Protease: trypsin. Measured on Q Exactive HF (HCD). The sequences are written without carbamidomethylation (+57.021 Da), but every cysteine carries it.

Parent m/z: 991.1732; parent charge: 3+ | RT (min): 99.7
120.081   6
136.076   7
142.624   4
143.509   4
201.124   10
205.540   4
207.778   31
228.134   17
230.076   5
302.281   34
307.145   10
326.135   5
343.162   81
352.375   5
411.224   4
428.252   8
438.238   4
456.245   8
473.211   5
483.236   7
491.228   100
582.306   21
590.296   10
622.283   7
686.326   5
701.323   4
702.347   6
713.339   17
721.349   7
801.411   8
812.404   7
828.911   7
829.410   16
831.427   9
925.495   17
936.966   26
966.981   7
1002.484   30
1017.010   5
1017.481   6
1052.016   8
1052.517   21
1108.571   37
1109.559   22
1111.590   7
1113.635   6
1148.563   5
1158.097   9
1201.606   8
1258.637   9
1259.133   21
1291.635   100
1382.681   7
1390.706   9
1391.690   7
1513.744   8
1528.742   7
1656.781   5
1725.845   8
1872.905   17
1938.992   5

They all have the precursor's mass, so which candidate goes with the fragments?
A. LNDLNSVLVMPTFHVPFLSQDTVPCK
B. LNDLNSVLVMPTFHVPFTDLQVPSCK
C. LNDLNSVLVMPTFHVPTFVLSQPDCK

The answer is B.

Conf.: confident, 99%
Marked peaks:
* 1291.635 = y11+
* 491.228 = y4+
* 343.162 = b3+
* 1108.571 = y19++
* 1002.484 = y17++
* 936.966 = y16++
* 582.306 = int PTFHV
* 1259.133 = y22++ M+1
* 1872.905 = y16+
* 228.134 = b2+
* 829.410 = y14-NH3++
* 307.145 = y2+
* 590.296 = y5+
* 1390.706 = y12+
* 1158.097 = y20++
* 1258.637 = y22++
* 831.427 = y7+
* 428.252 = a4+
* 456.245 = b4+
* 1201.606 = y21++
* 1052.016 = y18++
* 828.911 = y14-H2O++
* 483.236 = int PTFH
* 702.347 = int PFTDLQ
* 120.081 = imm(F)
* 473.211 = y4-H2O+
* 326.135 = b3-NH3+
* 230.076 = int ND
* 701.323 = y6-NH3+
* 438.238 = b4-H2O+